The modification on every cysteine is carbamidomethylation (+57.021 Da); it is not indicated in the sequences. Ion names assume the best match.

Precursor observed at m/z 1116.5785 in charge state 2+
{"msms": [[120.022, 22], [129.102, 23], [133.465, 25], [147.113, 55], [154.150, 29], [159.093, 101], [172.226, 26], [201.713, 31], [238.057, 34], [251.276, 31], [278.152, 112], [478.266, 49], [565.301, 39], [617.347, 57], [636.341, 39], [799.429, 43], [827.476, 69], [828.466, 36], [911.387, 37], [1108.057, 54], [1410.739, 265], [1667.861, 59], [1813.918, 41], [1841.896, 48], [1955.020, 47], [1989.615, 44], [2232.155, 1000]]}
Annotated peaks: y1 +K at 147.113, y2 +M at 278.152, y4 +SL at 478.266, y5 +S at 565.301, y6 +A at 636.341, b5 at 617.347, b7 +PL at 827.476, b13 at 1410.739, b15 +WA at 1667.861, b17 +SS at 1841.896, b18 +L at 1955.020, y1-H2O at 129.102, a17 at 1813.918, precursor-NH3++ at 1108.057, precursor at 2232.155, Imm-W at 159.093
Top hit: AFELRPLPGQTAEWASSLMK
Chance of being right: 0.90
Elemental formula: C101H158N26O29S; Intensity explained: 85%; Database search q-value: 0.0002; Species: Trichoplusia ni; Residues the ladder does not order: A1-R5, P6-L7, P8-E13

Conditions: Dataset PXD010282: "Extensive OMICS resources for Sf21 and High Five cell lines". The study covers Spodoptera frugiperda and Trichoplusia ni. Experimental condition: strain: High Five; material: cells; extract: tryptic peptides, high pH reversed-phase prefractionated; method: MaxQuant Andromeda peak list, HCD FTMS. The digesting enzyme was trypsin. The software merged each recognised isotope cluster into one peak at charge 1.